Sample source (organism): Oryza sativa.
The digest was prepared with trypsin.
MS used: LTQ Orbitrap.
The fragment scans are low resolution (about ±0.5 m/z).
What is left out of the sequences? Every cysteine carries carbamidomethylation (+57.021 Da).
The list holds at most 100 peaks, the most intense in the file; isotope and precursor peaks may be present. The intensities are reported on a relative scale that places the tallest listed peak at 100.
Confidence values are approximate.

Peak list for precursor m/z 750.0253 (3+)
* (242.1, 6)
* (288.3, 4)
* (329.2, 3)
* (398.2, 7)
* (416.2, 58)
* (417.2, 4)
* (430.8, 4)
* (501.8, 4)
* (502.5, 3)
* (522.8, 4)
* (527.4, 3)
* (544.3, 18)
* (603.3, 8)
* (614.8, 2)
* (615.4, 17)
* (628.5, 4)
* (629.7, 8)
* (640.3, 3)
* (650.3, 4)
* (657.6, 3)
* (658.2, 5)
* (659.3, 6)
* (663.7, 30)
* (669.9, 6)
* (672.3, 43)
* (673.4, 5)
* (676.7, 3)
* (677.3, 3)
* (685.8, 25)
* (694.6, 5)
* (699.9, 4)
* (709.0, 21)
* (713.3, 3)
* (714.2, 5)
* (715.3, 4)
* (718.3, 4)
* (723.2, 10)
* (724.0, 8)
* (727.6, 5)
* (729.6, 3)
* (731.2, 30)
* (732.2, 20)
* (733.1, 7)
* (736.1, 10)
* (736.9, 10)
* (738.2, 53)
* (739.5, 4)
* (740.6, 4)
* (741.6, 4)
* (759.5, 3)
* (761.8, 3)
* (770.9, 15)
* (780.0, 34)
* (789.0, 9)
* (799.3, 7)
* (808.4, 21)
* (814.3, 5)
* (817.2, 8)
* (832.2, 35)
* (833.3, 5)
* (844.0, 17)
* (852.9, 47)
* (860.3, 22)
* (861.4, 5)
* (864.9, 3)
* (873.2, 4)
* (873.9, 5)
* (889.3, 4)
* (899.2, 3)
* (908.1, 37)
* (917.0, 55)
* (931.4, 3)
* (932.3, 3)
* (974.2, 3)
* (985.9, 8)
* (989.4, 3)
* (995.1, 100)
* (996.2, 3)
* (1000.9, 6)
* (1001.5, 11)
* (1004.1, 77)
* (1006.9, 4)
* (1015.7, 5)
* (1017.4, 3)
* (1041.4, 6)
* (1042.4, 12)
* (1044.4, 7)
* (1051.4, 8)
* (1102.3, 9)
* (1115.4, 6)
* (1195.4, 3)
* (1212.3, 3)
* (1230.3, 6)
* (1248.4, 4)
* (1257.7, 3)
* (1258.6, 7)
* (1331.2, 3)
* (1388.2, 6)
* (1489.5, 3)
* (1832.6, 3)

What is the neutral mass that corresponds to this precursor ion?
2247.054 Da, i.e. (m/z − 1.00728) × 3.

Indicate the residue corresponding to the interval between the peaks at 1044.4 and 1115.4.
The match is alanine (A): gap 71.0, residue mass 71.0.

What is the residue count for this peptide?
Residue count: 22.

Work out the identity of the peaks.
b2 242.1; y4-H2O 398.2; y4 416.2; y4 M+1 417.2; y5 544.3; b5 603.3; y6 615.4; b12++ 659.3; y7 672.3; y7 M+1 673.4; b13-H2O++ 685.8; y15++ 709.0; b6-H2O 713.3; b6-NH3 714.2; b6 731.2; b14-H2O++ 736.1; b15-H2O++ 780.0; b15++ 789.0; b16-H2O++ 808.4; b7 832.2; b7 M+1 833.3; b17-H2O++ 844.0; b17++ 852.9; y9 860.3; y9 M+1 861.4; y18++ 873.9; b18-H2O++ 908.1; b18++ 917.0; y10 931.4; y20-H2O++ 995.1; y11-NH3 1001.5; y20++ 1004.1; b21-H2O++ 1042.4; b9 1044.4; b21++ 1051.4; b10 1115.4; b14 1489.5

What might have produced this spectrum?
  IQPYTQTPDADSATSGAQPTAK (prob. 99%)

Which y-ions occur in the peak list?
y4, y5, y6, y7, y9, y10, y15, y18 and y20.

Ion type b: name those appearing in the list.
b2, b5, b6, b7, b9, b10, b12, b14, b15, b17, b18 and b21.

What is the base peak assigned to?
Peak m/z 995.1 -> y20-H2O++: the last 20 residues (PYTQTPDADSATSGAQPTAK), charge 2+ after loss of water.